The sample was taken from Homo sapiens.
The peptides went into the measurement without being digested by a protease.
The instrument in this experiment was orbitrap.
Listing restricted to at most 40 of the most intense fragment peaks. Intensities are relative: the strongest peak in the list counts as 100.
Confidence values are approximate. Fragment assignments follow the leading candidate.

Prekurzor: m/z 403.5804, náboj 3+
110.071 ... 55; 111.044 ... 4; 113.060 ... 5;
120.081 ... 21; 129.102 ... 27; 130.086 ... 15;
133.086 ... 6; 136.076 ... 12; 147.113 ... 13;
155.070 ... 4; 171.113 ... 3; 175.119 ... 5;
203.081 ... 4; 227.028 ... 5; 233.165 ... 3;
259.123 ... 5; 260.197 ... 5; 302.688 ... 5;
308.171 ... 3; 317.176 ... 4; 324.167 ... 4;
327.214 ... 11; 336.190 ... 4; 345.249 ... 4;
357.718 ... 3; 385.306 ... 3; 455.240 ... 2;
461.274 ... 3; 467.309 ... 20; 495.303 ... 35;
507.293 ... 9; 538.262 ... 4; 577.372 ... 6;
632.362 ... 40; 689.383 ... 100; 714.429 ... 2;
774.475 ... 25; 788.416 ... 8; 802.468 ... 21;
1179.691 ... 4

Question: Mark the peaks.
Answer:
| m/z | ion |
|---|---|
| 147.113 | y1 |
| 260.197 | y2 |
| 577.372 | y5 |
| 714.429 | y6 |
| 357.718 | y6²⁺ |
| 327.214 | b3 |
| 495.303 | b5 |
| 632.362 | b6 |
| 689.383 | b7 |
| 802.468 | b8 |
| 129.102 | y1-H2O |
| 130.086 | y1-NH3 |
| 120.081 | b2-NH3²⁺ |
| 308.171 | b6-NH3²⁺ |
| 336.190 | b7-H2O²⁺ |
| 467.309 | a5 |
| 774.475 | a8 |
| 171.113 | int(VA) |
| 455.240 | int(HGLF) |
| 110.071 | immonium H |

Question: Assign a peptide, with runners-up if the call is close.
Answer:
1. RVAPAHGLFLK [99%]